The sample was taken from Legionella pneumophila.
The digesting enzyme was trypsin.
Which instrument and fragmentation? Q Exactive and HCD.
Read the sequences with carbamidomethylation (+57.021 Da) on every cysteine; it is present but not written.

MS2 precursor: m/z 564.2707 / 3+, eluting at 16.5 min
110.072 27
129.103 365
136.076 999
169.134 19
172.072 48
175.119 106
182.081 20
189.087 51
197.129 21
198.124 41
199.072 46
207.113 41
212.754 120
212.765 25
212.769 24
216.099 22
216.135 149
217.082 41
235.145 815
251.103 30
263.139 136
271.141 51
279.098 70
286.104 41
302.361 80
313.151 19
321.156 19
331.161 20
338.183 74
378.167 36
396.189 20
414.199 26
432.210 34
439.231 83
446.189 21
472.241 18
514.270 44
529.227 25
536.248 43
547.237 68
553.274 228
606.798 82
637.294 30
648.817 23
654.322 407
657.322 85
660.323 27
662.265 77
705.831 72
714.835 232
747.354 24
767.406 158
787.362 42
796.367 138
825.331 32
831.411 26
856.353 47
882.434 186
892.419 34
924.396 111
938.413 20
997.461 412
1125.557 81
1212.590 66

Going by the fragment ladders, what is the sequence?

Given a precursor m/z of 564.2707 and a charge of 3+, the neutral mass equals 1689.790 Da.

Stepping through the y ions from the C-terminus, beginning from water plus a proton (19.018):
y1 175.119: +156.101 = R
y2 338.183: +163.064 = Y
y3 439.231: +101.048 = T
y4 553.274: +114.043 = N
y5 654.322: +101.048 = T
y6 767.406: +113.084 = L/I
y7 882.434: +115.028 = D
y8 997.461: +115.027 = D
y9 1125.557: +128.096 = K
y10 1212.590: +87.033 = S
Between the last y ion and the whole peptide (MH+): 478.21 = a gap, not read here

Take a proton (1.007) as the start and read the b series from the N-terminus:
b2 263.139: +262.132 = a mass that would fit V + Y
b3 378.167: +115.028 = D
b(n) 924.396: +546.229 = a gap, not read here

b 378.167 plus y 1212.590 differs from the neutral mass plus two protons by 101.05 = T

Putting the steps together: <262.132>DTSKDDLTNTYR. This is not a full sequence. Mass does not tell L from I, so L stands for either.

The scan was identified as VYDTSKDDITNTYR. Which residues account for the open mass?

262.132 Da is VY, whose residues add up to 262.132.
Peptide mass: 1689.785 Da (calculated).

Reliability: 99%
Explained peaks: 136.076 imm. Y | 175.119 y_1 | 189.087 internal-TS | 198.124 internal-SK-H2O | 199.072 internal-DT-H2O | 216.099 internal-TN | 216.135 internal-SK | 217.082 internal-DT | 235.145 a_2 | 251.103 internal-YD-CO | 263.139 b_2 | 279.098 internal-YD | 313.151 internal-SKD-H2O | 321.156 y_2-NH3 | 331.161 internal-SKD | 338.183 y_2 | 378.167 b_3 | 432.210 internal-DTSK | 439.231 y_3 | 446.189 internal-SKDD | 472.241 internal-KDDI | 536.248 y_4-NH3 | 553.274 y_4 | 606.798 y_10^2+ | 637.294 y_5-NH3 | 654.322 y_5 | 657.322 y_11^2+ | 705.831 y_12-H2O^2+ | 714.835 y_12^2+ | 767.406 y_6 | 787.362 y_13-H2O^2+ | 796.367 y_13^2+ | 882.434 y_7 | 924.396 b_8 | 997.461 y_8 | 1125.557 y_9 | 1212.590 y_10